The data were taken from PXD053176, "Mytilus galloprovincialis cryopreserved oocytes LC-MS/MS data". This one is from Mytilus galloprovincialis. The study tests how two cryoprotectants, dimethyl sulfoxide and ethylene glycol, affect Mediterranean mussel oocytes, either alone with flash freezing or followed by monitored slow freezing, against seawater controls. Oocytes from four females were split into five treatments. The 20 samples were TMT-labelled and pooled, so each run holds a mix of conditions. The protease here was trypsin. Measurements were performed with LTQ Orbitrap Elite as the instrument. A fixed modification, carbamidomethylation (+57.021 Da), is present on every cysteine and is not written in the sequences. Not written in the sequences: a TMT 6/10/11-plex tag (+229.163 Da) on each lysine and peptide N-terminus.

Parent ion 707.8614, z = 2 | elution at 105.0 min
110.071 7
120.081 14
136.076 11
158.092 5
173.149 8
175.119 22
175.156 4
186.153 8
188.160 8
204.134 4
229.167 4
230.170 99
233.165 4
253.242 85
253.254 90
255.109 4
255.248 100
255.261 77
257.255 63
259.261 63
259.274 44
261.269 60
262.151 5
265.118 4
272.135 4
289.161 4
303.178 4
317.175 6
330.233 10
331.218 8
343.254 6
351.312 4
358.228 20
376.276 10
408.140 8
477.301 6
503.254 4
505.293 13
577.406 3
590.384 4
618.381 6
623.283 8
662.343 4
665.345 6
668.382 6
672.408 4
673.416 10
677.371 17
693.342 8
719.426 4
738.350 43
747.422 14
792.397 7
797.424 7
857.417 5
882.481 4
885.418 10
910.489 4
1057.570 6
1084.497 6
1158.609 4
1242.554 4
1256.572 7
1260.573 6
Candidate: TYEDFIQNR - 90%
PTMs: only the fixed ones; Molecular formula: C60[13C]4H96N15[15N]O20; Calculated mass: 1413.7091 Da; Precursor error: -0.6 ppm; Explained intensity: 23%; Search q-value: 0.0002; Observed mass: 1413.708 Da
Ion assignments:
y_1 +R: 175.119
y_2 +N: 289.161
y_5 +FIQ: 677.371
y_6 +D: 792.397
y_8 +YE: 1084.497
b_1 +T: 331.218
b_4 +YED: 738.350
b_5 +F: 885.418
y_1-NH3: 158.092
y_2-NH3: 272.135
a_5: 857.417
imm F: 120.081
imm Y: 136.076
whole tag: 230.170